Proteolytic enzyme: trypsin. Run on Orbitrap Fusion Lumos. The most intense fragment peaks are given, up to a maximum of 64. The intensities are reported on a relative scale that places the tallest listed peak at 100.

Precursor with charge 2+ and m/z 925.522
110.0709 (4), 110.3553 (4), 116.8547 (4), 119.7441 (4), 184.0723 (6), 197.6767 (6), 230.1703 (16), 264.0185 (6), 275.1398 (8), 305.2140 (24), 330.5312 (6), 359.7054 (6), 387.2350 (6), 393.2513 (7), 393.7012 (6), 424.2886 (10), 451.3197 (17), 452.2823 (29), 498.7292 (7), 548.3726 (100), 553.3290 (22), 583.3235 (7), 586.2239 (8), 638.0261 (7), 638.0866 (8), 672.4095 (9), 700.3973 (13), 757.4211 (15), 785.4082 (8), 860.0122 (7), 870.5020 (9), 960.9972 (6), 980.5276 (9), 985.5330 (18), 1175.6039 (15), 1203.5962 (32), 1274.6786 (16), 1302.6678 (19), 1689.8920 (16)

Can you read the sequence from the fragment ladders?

Neutral precursor mass: 1849.029 Da, from m/z 925.522 at charge 2+.

y series read C-terminus first; origin at water plus a proton (19.018):
y1 451.3197: +432.3019 = K(+304.21)
y2 548.3726: +97.0529 = P
y? 980.5276: +432.1550 = unidentified residues
MH+ - last y ion: 869.51 = unidentified residues

b ions read from the N-terminal end; the starting point is a proton (1.007):
b1 452.2823: +451.2750 = F with the terminal +304.21
b2 553.3290: +101.0467 = T
b3 700.3973: +147.0683 = F
b4 757.4211: +57.0238 = G
b5 870.5020: +113.0809 = L/I
b6 985.5330: +115.0310 = D
b? 1203.5962: +218.0632 = a gap (could be A + M(+15.99), or M + S, in either order)
b? 1302.6678: +99.0716 = V
Last b ion to MH+ minus water: 529.36 = a gap (could be K(+304.21) + P, in either order)

These steps get as far as [TMTpro]-FTFGLD<gap 218.0632>VPK[TMTpro], leaving the gaps open. Any L could be I.

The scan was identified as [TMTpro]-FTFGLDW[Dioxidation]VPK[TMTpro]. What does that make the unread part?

Gap 218.0632 -> W[Dioxidation] (218.069)
The whole peptide comes to 1849.027 Da, against 1849.029 measured.

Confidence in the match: fairly high
Explained peaks:
451.3197: y1
548.3726: y2
980.5276: y5
452.2823: b1
553.3290: b2
700.3973: b3
757.4211: b4
870.5020: b5
985.5330: b6
1203.5962: b7
1302.6678: b8
424.2886: a1
672.4095: a3
1175.6039: a7
1274.6786: a8
305.2140: intact tag